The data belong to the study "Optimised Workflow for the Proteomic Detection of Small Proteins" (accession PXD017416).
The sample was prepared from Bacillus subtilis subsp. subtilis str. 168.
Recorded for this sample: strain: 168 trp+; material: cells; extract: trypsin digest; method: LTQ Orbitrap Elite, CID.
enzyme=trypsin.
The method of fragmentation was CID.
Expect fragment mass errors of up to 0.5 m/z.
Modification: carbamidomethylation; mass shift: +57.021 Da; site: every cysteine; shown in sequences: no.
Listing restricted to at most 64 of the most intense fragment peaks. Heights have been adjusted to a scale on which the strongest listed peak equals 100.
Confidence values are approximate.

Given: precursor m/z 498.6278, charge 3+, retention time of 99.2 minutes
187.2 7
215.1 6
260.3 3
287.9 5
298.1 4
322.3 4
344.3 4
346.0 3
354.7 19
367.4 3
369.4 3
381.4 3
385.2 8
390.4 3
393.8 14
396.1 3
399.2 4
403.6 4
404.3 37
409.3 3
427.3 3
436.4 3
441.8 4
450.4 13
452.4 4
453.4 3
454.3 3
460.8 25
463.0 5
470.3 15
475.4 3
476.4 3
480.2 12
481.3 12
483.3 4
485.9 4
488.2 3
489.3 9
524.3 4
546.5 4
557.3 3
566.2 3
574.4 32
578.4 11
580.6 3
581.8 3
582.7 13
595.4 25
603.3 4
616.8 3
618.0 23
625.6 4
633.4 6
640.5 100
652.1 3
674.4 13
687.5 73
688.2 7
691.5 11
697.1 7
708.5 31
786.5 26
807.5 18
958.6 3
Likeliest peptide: PIANAGALVLNEALK
Estimated probability: 0.99
Next best: none close
Mods: none
Molecular formula: C67H116N18O20
Calculated mass: 1492.8613 Da
Precursor error: +0.2 ppm
Matched intensity: 54%
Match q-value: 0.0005
Organism: Bacillus subtilis
Precursor neutral mass: 1492.862 Da
Order taken from the database: P1-G6, N11-E12
Peak identities:
| m/z | ion |
|---|---|
| 260.3 | y2 |
| 574.4 | y5 |
| 687.5 | y6 |
| 344.3 | y6++ |
| 786.5 | y7 |
| 393.8 | y7++ |
| 450.4 | y8++ |
| 485.9 | y9++ |
| 524.3 | b6 |
| 595.4 | b7 |
| 708.5 | b8 |
| 354.7 | b8++ |
| 807.5 | b9 |
| 404.3 | b9++ |
| 460.8 | b10++ |
| 582.7 | b12++ |
| 618.0 | b13++ |
| 674.4 | b14++ |
| 557.3 | y5-NH3 |